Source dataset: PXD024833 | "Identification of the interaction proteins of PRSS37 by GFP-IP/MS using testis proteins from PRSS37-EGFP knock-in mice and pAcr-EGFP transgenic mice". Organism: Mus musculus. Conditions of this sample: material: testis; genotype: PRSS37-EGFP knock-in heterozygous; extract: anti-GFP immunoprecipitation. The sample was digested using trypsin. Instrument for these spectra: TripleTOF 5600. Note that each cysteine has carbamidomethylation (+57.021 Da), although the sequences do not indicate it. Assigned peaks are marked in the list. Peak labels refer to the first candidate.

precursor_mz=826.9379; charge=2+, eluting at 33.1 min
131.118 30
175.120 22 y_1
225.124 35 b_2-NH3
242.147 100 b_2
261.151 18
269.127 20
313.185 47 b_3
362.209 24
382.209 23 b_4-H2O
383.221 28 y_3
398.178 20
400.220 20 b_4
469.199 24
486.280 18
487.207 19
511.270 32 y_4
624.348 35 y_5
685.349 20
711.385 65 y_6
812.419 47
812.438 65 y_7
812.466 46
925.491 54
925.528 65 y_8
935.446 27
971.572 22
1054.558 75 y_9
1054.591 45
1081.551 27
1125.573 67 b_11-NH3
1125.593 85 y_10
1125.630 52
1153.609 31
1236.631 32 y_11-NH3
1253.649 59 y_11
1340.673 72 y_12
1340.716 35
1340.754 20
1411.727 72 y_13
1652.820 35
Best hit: LQASQAEITSLQHAR
Probability: 99%
Formula: C69H117N23O24
Calculated monoisotopic mass: 1651.8642 Da
Error: -1.8 ppm
Intensity explained: 61%
From protein: Golgin subfamily A member 3 (Golga3, P55937)
Taxon: Mus musculus